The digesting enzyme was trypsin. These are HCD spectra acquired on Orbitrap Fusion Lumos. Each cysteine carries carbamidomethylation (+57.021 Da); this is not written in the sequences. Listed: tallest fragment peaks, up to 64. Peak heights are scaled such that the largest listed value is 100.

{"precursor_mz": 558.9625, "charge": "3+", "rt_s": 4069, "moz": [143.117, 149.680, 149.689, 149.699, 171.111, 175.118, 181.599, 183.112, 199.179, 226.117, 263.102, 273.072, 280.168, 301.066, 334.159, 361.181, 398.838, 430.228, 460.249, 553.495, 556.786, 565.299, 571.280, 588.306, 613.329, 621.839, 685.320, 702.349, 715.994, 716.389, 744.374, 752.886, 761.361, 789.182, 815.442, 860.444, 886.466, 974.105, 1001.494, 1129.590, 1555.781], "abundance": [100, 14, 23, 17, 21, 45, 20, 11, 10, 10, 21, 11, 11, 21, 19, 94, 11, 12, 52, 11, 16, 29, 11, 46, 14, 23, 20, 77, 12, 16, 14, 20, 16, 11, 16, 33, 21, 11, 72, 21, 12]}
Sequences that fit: {"GIFDIKDAINQVADR": "99%"}
Modified residues: none | Elemental formula: C73H119N21O24 | Calculated mass: 1673.8737 Da | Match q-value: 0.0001 | Observed mass: 1673.866 Da
Peak annotations: [(175.118, "y1+"), (361.181, "y3+"), (460.249, "y4+"), (588.306, "y5+"), (702.349, "y6+"), (886.466, "y8+"), (1001.494, "y9+"), (1129.590, "y10+"), (565.299, "y10++"), (621.839, "y11++"), (752.886, "y13++"), (171.111, "b2+"), (860.444, "b8+"), (571.280, "y5-NH3+"), (685.320, "y6-NH3+"), (556.786, "y10-NH3++"), (613.329, "y11-NH3++"), (744.374, "y13-NH3++"), (143.117, "a2+"), (263.102, "int. FD")]